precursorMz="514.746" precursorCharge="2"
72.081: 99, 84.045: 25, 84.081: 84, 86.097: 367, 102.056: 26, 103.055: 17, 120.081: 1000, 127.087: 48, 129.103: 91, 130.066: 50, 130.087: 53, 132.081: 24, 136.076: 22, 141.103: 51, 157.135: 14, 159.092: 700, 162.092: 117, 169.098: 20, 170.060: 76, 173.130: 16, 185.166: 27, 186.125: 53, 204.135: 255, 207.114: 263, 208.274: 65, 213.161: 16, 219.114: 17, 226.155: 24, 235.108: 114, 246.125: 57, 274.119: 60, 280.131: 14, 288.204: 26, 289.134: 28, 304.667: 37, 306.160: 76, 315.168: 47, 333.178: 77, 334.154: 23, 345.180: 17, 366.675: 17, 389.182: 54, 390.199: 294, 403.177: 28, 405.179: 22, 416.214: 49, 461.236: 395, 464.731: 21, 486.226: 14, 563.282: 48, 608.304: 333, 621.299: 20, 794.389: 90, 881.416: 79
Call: FSWFAGEK[Carbamidomethyl]
Estimated probability: 0.50
Could also be: FSWFAGE[Carbamidomethyl]K (0.25)
The doubt is over which residue is modified.
Labelled peaks under the best match: 120.081 = Imm-F | 159.092 = Imm-W | 461.236 = y4 | 608.304 = y5 | 390.199 = y3 | 207.114 = a2 | 204.135 = y1 | 235.108 = b2 | 794.389 = y6 | 881.416 = y7 | 333.178 = y2 | 306.160 = int(WF-28) | 274.119 = int(SW) | 246.125 = int(SW-28) | 389.182 = y6-17^2 | 186.125 = y1-18 | 315.168 = y2-18 | 403.177 = b3-18 | 102.056 = Imm-E | 84.045 = Imm-E-18 | 334.154 = int(WF) | 405.179 = int(FAGE) | 219.114 = int(FA)

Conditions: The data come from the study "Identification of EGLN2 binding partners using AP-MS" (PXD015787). The analysed material came from Homo sapiens. The study seeks substrates of the prolyl hydroxylase EglN2 in triple negative breast cancer by trapping enzyme-substrate complexes with DMOG (plus hypoxia) treatment. GST-control or GST-EglN2 pull-downs from HIF-1α-depleted breast cancer cells, under normoxia or hypoxia + DMOG, were analysed by LC-MS/MS to find binding partners. Sample details: material: cell lysate GST pull-down; extract: GST affinity purification, tryptic peptides. Digestion of the proteins employed trypsin. The mass spectrometer used was Q Exactive, with HCD as the fragmentation method.